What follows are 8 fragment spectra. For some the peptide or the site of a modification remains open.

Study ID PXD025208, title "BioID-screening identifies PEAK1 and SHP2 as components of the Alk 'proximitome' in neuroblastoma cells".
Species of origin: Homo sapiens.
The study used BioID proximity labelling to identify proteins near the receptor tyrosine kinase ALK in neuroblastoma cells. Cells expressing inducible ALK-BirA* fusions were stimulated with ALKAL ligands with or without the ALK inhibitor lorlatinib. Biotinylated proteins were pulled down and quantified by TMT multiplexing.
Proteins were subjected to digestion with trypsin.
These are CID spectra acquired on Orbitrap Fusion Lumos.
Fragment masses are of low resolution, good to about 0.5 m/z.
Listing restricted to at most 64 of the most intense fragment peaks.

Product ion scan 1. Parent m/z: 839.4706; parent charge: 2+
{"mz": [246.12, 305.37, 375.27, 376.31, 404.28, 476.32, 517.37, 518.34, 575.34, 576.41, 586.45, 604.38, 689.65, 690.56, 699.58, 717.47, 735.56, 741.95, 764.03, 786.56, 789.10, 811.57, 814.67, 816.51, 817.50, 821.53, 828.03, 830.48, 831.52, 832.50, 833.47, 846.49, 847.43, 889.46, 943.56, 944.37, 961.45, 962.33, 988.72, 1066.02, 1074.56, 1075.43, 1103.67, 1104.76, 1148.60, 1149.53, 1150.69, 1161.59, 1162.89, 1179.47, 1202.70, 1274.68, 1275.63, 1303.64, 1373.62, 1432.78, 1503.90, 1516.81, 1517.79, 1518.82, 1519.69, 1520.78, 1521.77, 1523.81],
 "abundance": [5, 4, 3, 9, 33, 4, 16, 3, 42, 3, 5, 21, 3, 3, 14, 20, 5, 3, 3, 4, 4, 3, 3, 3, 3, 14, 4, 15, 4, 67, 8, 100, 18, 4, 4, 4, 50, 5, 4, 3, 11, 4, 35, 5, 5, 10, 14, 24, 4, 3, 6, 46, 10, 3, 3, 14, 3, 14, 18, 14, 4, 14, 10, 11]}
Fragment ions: 246.12: y2 | 375.27: y3 | 476.32: y4 | 575.34: y5 | 846.49: y8 | 961.45: y9 | 1074.56: y10 | 1161.59: y11 | 1274.68: y12 | 404.28: b1 | 517.37: b2 | 604.38: b3 | 717.47: b4 | 832.50: b5 | 889.46: b6 | 988.72: b7 | 1103.67: b8 | 1202.70: b9 | 1303.64: b10 | 1432.78: b11 | 1503.90: b12 | 943.56: y9-H2O | 586.45: b3-H2O | 699.58: b4-H2O | 376.31: a1 | 830.48: p-H2O²⁺ | 518.34: b2 iso1 | 833.47: b5 iso1 | 847.43: y8 iso1 | 962.33: y9 iso1 | 1075.43: y10 iso1 | 1104.76: b8 iso1 | 1275.63: y12 iso1
Proposed peptides: {"[TMTpro]-VLSIN[Deamidated]GVDVTEAR": "98%"}
Molecular formula: C66[13C]7H125N17[15N]2O25
Bond coverage: 12 of 12
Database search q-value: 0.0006

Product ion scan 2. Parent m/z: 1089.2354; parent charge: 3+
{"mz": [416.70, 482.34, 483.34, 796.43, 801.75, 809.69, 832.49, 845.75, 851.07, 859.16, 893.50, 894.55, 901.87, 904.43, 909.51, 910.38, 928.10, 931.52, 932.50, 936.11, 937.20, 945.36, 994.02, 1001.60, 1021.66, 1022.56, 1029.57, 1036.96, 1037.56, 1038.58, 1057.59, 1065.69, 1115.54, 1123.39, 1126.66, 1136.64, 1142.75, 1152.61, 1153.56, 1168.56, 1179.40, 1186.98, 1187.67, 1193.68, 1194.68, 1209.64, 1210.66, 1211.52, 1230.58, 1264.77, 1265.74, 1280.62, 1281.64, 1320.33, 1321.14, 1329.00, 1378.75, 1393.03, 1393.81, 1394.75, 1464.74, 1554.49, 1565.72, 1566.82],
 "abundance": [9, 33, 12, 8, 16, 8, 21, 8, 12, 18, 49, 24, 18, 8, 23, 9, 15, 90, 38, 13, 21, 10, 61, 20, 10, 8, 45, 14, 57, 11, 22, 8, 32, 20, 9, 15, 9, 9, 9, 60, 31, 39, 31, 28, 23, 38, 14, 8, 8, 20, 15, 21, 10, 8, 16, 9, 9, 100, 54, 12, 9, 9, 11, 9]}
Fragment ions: 482.34: y4 | 796.43: y7 | 909.51: y8 | 1037.56: y9 | 1152.61: y10 | 1209.64: y11 | 1280.62: y12 | 1393.81: y13 | 1464.74: y14 | 1565.72: y15 | 1168.56: y22²⁺ | 832.49: b5 | 416.70: b5²⁺ | 931.52: b6 | 1142.75: b8 | 801.75: b12²⁺ | 851.07: b13²⁺ | 901.87: b14²⁺ | 937.20: b15²⁺ | 994.02: b16²⁺ | 1057.59: b18²⁺ | 1115.54: b19²⁺ | 1179.40: b20²⁺ | 1329.00: b23²⁺ | 1393.03: b24²⁺ | 928.10: b15-H2O²⁺ | 483.34: y4 iso1 | 910.38: y8 iso1 | 932.50: b6 iso1 | 1038.58: y9 iso1 | 1210.66: y11 iso1 | 1281.64: y12 iso1 | 1394.75: y13 iso1 | 1566.82: y15 iso1
Proposed peptides: {"[TMTpro]-FGGEHVPNSPFQVTALAGDQP[Oxidation]SVQPPLR": "25%"}

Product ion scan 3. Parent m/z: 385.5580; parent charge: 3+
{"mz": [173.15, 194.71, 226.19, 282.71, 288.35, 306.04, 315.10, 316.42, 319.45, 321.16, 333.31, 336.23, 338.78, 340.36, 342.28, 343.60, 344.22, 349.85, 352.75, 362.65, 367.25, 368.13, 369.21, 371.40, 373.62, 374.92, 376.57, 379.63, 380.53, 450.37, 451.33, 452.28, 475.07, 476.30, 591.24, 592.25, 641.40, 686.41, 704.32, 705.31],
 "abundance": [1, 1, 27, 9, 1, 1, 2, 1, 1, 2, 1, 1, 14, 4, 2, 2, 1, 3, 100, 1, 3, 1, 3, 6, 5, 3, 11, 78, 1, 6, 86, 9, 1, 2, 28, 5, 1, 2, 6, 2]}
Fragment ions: 451.33: y1 | 226.19: y1²⁺ | 282.71: y2²⁺ | 340.36: y3²⁺ | 476.30: b5 | 591.24: b6 | 704.32: b7 | 352.75: b7²⁺ | 374.92: y4-H2O²⁺ | 686.41: b7-H2O | 379.63: p-H2O³⁺ | 452.28: y1 iso1 | 592.25: b6 iso1 | 705.31: b7 iso1
Proposed peptides: {"TSSISDLK[TMTpro]": "30%"}

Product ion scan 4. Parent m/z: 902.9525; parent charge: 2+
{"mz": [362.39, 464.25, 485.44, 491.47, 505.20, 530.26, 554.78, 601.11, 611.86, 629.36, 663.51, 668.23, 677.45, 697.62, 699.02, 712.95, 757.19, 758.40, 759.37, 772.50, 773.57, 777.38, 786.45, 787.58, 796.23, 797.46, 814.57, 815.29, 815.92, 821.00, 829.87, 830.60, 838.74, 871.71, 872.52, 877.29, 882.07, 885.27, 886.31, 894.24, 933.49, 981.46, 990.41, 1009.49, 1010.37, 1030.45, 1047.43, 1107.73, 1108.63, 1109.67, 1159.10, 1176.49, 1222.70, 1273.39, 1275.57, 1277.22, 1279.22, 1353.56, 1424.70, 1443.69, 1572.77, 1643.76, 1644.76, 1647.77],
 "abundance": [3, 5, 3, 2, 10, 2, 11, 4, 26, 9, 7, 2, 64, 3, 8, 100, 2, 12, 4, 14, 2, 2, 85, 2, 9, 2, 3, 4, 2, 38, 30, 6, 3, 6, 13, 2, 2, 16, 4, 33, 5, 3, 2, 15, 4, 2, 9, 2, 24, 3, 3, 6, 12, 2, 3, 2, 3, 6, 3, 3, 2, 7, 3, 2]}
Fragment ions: 796.23: y7 | 933.49: y8 | 990.41: y9 | 1047.43: y10 | 1176.49: y11 | 1275.57: y12 | 1443.69: y14 | 530.26: b3 | 629.36: b4 | 758.40: b5 | 815.29: b6 | 872.52: b7 | 1009.49: b8 | 505.20: b8²⁺ | 1108.63: b9 | 554.78: b9²⁺ | 1222.70: b10 | 611.86: b10²⁺ | 1353.56: b11 | 677.45: b11²⁺ | 1424.70: b12 | 712.95: b12²⁺ | 786.45: b13²⁺ | 829.87: b14²⁺ | 1030.45: y10-NH3 | 821.00: b14-H2O²⁺ | 981.46: a8 | 894.24: p-H2O²⁺ | 759.37: b5 iso1 | 1010.37: b8 iso1 | 1109.67: b9 iso1
Proposed peptides: {"[TMTpro]-GPAVEGGHVNMAFSQ": "99%"}
Molecular formula: C72[13C]7H122N20[15N]2O24S
Bond coverage: 13 of 14
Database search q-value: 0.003

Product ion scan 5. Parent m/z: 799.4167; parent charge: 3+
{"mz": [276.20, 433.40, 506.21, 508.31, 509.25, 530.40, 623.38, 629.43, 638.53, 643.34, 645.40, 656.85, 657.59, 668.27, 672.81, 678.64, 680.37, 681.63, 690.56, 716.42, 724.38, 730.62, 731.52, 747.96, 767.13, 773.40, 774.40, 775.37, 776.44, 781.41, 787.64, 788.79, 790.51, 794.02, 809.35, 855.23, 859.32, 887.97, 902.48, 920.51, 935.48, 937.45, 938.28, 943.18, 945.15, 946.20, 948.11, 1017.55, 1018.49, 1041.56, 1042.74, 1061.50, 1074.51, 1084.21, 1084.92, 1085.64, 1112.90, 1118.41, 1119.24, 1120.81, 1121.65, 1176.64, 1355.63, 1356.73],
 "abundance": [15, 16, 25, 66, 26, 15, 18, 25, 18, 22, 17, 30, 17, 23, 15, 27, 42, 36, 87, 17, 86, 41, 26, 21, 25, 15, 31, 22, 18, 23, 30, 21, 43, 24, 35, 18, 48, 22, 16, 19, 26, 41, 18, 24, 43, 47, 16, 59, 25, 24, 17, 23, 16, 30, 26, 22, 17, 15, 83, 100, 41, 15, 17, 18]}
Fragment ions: 508.31: y2 | 623.38: y3 | 680.37: y4 | 809.35: y5 | 937.45: y6 | 690.56: y10²⁺ | 747.96: y11²⁺ | 645.40: b3 | 774.40: b4 | 902.48: b5 | 1017.55: b6 | 1074.51: b7 | 656.85: b9²⁺ | 730.62: b10²⁺ | 859.32: b12²⁺ | 945.15: b14²⁺ | 509.25: y2 iso1 | 938.28: y6 iso1 | 1018.49: b6 iso1
Proposed peptides: {"[TMTpro]-QVIEQN[Deamidated]GTHFQEGDGK[TMTpro]": "99%"}
Molecular formula: C91[13C]14H164N24[15N]4O35
Bond coverage: 11 of 15
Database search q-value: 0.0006

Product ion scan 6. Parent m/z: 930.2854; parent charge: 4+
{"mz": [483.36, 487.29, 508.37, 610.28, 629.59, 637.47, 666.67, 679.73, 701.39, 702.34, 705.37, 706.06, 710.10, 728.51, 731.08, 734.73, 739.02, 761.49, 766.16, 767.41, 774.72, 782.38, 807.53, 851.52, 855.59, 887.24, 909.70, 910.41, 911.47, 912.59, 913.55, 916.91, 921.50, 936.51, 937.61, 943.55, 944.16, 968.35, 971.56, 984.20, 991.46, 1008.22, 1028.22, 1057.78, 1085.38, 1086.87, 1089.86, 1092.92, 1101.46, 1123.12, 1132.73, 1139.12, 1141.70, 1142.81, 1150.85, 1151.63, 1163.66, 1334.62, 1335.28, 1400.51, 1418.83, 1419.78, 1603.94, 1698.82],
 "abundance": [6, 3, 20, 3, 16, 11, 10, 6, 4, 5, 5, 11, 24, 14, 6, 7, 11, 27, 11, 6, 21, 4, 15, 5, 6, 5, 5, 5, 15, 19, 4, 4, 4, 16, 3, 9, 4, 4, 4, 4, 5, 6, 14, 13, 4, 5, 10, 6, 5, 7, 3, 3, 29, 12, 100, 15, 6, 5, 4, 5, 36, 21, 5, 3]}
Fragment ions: 508.37: y2 | 637.47: y3 | 807.53: y5 | 936.51: y6 | 1163.66: y8 | 1418.83: y11 | 710.10: y11²⁺ | 851.52: b3 | 739.02: b9²⁺ | 774.72: b10²⁺ | 887.24: b12²⁺ | 943.55: b13²⁺ | 1008.22: b14²⁺ | 1057.78: b15²⁺ | 1150.85: b17²⁺ | 1335.28: b21²⁺ | 1141.70: b17-H2O²⁺ | 937.61: y6 iso1 | 1419.78: y11 iso1
Proposed peptides: {"[TMTpro]-GGK[TMTpro]P[Oxidation]GLTIQAPQLEVSVPSANIEGLEGK[TMTpro]": "40%", "[TMTpro]-GGK[TMTpro]PGLTIQAP[Oxidation]QLEVSVPSANIEGLEGK[TMTpro]": "10%"}
The doubt is over which residue is modified.

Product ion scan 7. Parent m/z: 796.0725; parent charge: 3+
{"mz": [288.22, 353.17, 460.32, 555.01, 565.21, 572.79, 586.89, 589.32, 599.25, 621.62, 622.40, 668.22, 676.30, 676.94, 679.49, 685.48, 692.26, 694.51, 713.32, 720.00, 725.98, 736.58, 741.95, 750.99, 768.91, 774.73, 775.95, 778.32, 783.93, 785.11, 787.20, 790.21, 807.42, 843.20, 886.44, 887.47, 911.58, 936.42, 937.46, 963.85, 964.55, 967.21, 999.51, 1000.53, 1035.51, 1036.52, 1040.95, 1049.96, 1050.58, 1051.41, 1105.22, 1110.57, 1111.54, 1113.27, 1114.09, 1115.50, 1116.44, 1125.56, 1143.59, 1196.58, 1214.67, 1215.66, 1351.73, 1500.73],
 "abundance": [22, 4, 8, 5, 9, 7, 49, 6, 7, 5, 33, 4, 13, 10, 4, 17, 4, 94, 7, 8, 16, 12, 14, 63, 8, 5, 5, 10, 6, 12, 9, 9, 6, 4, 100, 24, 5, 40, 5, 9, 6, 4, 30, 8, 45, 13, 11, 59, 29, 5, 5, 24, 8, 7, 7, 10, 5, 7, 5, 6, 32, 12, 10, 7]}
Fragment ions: nothing assigned
Proposed peptides: unknown

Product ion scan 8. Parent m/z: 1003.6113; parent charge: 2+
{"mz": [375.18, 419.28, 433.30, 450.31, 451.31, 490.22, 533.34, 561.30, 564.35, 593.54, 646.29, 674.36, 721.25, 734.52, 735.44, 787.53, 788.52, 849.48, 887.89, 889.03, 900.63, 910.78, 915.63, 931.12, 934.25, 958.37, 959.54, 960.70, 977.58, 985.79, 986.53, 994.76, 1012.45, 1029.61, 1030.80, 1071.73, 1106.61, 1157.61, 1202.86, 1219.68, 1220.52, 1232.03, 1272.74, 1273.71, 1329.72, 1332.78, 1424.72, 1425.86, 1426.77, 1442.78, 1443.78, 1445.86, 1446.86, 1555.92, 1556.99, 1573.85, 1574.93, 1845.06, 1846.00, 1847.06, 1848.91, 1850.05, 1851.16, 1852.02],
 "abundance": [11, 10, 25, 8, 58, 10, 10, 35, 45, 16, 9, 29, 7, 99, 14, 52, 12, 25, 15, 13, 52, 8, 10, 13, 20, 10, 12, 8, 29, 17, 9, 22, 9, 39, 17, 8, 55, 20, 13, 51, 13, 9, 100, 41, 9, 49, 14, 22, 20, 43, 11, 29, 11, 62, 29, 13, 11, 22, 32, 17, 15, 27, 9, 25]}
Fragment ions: 451.31: y1 | 564.35: y2 | 734.52: y4 | 849.48: y5 | 977.58: y6 | 1106.61: y7 | 1219.68: y8 | 1332.78: y9 | 1445.86: y10 | 1573.85: y12 | 433.30: b1 | 490.22: b2 | 561.30: b3 | 674.36: b4 | 900.63: b6 | 1029.61: b7 | 1157.61: b8 | 1272.74: b9 | 1329.72: b10 | 1442.78: b11 | 1555.92: b12 | 959.54: y6-H2O | 1424.72: b11-H2O | 1425.86: b11-NH3 | 533.34: a3 | 787.53: b5 or y12²⁺ | 994.76: p-H2O²⁺ | 735.44: y4 iso1 | 960.70: y6-H2O iso1 | 1030.80: b7 iso1 | 1220.52: y8 iso1 | 1273.71: b9 iso1 | 1426.77: b11-NH3 iso1 | 1443.78: b11 iso1 | 1446.86: y10 iso1 | 1556.99: b12 iso1 | 1574.93: y12 iso1
Proposed peptides: {"[TMTpro]-QGALLLEQDGIIK[TMTpro]": "99%"}
Molecular formula: C78[13C]14H158N18[15N]4O26
Bond coverage: 12 of 12
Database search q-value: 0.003